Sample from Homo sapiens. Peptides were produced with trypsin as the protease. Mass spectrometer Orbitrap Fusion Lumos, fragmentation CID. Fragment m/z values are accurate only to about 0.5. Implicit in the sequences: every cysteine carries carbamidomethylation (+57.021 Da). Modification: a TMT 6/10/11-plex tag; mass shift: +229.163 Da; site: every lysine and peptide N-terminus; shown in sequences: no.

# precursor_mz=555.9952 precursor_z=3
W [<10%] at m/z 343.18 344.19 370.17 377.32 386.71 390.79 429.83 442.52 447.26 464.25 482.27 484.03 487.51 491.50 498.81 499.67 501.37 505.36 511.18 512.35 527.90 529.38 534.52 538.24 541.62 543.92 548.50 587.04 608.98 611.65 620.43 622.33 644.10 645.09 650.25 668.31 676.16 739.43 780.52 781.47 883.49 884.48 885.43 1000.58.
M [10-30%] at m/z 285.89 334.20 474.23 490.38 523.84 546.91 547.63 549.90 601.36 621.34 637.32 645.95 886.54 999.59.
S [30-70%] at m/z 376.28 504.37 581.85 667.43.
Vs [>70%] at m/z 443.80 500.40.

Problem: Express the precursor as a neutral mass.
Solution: 1664.964 Da = 3 × (m/z − 1.00728).

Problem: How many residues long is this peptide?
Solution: Peptide length = 10 residues.

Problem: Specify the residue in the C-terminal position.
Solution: K, lysine.

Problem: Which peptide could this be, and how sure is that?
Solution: NPAVQFLYQK, probability 99%

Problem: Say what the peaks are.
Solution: 334.20 (y3^2), 344.19 (b1), 376.28 (y1), 377.32 (y1+i), 390.79 (y4^2), 443.80 (b6^2), 464.25 (y5^2), 500.40 (b7^2), 504.37 (y2), 505.36 (y2+i), 512.35 (b3), 581.85 (b8^2), 645.95 (b9^2), 667.43 (y3), 668.31 (y3+i), 739.43 (b5), 780.52 (y4), 781.47 (y4+i), 886.54 (b6), 999.59 (b7), 1000.58 (b7+i)

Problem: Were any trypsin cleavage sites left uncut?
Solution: Zero missed sites.

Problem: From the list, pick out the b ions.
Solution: b1, b3, b5, b6, b7, b8 and b9.

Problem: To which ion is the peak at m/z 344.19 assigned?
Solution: The ion b1 accounts for m/z 344.19: the first residue (N), charge 1+.

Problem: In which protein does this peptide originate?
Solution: E3 ubiquitin-protein ligase listerin (LTN1, O94822), residues 656 to 665.